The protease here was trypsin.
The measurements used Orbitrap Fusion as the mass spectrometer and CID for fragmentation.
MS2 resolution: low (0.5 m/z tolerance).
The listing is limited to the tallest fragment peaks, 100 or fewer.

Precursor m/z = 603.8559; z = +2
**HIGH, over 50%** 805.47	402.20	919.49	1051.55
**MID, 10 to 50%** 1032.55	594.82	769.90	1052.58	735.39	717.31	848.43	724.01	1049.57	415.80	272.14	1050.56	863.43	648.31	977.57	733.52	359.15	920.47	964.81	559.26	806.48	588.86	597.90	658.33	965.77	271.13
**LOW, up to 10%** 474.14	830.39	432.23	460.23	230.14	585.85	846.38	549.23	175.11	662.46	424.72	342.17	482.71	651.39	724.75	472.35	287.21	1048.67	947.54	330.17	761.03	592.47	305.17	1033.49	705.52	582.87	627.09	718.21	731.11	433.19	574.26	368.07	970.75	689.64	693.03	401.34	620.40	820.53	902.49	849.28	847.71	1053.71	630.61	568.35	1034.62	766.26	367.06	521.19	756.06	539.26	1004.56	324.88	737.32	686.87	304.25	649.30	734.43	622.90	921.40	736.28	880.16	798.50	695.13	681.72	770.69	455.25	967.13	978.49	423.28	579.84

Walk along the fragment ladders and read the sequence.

The precursor m/z of 603.8559 at charge 2+ translates to a neutral mass of 1205.697 Da.

Here is the y series, read from the C-terminus and starting from water plus a proton (19.018):
y1 175.11: +156.09 = R
y3 359.15: +184.04 = perhaps A + L/I, or P + S (order unknown)
y4 472.35: +113.20 = L/I
y5 559.26: +86.91 = S
y6 658.33: +99.07 = V
y7 805.47: +147.14 = F
y8 920.47: +115.00 = D
Beyond the last y ion, up to the whole peptide (MH+): 286.23 = G with the terminal +229.16

b ions: N-terminus first, starting mass one proton (1.007):
b1 287.21: +286.20 = G with the terminal +229.16
b2 402.20: +114.99 = D
b3 549.23: +147.03 = F
b4 648.31: +99.08 = V
b5 735.39: +87.08 = S
b6 848.43: +113.04 = L/I
b7 919.49: +71.06 = A
b8 1032.55: +113.06 = L/I
Last b -> MH+ - H2O (whole peptide): 156.14 = R

The peptide assignment is [+229.1629]-GDFVSLALR, for which the calculated mass is 1205.697 Da. Telling L from I takes more than these masses.

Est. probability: 99%
Explained peaks: 175.11 is y1, 271.13 is y2-NH3 or y5-H2O++, 287.21 is b1, 342.17 is y3-NH3, 359.15 is y3, 402.20 is b2, 455.25 is y4-NH3, 472.35 is y4, 521.19 is a3, 549.23 is b3, 559.26 is y5, 594.82 is parent-H2O++, 648.31 is b4, 649.30 is b4 M+1, 658.33 is y6, 717.31 is b5-H2O, 718.21 is b5-H2O M+1, 735.39 is b5, 736.28 is b5 M+1, 805.47 is y7, 806.48 is y7 M+1, 830.39 is b6-H2O, 848.43 is b6, 849.28 is b6 M+1, 919.49 is b7, 920.47 is y8, 921.40 is y8 M+1, 1004.56 is a8, 1032.55 is b8, 1033.49 is b8 M+1